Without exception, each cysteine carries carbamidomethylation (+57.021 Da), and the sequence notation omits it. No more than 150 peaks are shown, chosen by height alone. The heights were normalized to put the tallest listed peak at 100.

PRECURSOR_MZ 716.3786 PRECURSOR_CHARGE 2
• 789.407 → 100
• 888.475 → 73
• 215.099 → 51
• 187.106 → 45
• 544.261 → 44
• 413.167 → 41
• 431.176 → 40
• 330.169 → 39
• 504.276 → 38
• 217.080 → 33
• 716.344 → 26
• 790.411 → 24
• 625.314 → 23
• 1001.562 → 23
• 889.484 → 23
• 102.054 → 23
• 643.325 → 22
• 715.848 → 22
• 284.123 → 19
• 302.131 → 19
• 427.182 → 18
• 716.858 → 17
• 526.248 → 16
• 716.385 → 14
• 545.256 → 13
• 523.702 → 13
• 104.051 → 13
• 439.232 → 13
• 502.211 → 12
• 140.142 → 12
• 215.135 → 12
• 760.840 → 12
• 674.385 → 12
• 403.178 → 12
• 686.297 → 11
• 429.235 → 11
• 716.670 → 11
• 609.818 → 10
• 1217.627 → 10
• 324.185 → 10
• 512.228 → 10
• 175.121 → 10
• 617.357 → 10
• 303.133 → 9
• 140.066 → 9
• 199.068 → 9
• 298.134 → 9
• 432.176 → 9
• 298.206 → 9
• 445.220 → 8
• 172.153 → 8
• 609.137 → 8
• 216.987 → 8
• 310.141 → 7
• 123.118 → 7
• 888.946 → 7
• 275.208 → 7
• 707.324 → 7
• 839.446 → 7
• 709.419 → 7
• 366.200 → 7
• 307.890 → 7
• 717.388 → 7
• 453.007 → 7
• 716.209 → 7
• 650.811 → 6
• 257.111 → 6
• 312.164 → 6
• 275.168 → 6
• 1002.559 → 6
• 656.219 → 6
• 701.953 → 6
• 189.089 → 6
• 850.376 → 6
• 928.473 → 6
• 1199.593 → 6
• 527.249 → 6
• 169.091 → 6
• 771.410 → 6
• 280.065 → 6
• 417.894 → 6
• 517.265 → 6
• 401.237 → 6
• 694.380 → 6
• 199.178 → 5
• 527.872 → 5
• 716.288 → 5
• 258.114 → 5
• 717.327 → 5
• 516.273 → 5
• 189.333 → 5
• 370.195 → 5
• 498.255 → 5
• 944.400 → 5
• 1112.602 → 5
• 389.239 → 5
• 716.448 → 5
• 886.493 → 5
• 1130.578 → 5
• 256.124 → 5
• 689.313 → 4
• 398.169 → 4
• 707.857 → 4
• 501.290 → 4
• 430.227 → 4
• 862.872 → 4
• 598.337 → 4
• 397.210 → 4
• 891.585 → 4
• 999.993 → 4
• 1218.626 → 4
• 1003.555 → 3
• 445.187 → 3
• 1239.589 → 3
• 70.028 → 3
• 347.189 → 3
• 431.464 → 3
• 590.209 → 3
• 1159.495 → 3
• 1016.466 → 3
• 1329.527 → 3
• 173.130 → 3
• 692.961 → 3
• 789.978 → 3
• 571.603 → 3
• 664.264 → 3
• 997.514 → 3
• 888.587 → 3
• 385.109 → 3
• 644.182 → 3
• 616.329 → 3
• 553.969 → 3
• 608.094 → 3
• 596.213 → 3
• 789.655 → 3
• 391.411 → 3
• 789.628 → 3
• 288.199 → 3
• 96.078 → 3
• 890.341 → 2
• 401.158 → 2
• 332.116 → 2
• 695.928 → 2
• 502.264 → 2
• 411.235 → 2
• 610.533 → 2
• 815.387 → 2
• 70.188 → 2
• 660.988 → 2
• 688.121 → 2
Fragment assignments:
* 175.121 = y1 +R
* 288.199 = y2 +L
* 504.276 = y4 +DT
* 617.357 = y5 +I
* 674.385 = y6 +G
* 789.407 = y7 +D
* 888.475 = y8 +V
* 1001.562 = y9 +L
* 501.290 = y9++
* 1217.627 = y11 +SE
* 215.099 = b2 +DV
* 302.131 = b3 +S
* 431.176 = b4 +E
* 544.261 = b5 +L
* 643.325 = b6 +V
* 815.387 = b8 +DG
* 928.473 = b9 +I
* 771.410 = y7-H2O
* 1112.602 = y10-H2O
* 284.123 = b3-H2O
* 413.167 = b4-H2O
* 526.248 = b5-H2O
* 625.314 = b6-H2O
* 1239.589 = b12-H2O
* 187.106 = a2
* 403.178 = a4
* 707.857 = p-NH3++
* 217.080 = SE internal
* 429.235 = VSEL internal
* 102.054 = imm(E)
* 303.133 = b3 M+1
* 432.176 = b4 M+1
* 527.249 = b5-H2O M+1
* 889.484 = y8 M+1
* 1002.559 = y9 M+1
* 1003.555 = y9 M+2
* 1218.626 = y11 M+1
First choice: DVSELVDGIDTLR (confidence 90%)
Elemental formula: C60H102N16O24
Bond coverage: 10 of 12
Measured neutral mass: 1430.743 Da
Residues the ladder does not order: D1-V2, D10-T11

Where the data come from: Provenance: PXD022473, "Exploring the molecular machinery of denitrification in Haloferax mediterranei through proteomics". Organism(s): Haloferax mediterranei ATCC 33500. Conditions of this sample: strain: R-4 (ATCC 33500); material: membrane fraction (detergent micelles); genotype: wild type; treatment: anaerobic with 50 mM nitrate (denitrifying); time: 6 days anaerobic incubation; medium: 20% salt water with 0.5% yeast extract; extract: Triton X-100 solubilised membrane proteins; method: reversed-phase peptide LC, positive ESI QTOF, Auto MS/MS. Protease: trypsin. Fragmented by CID.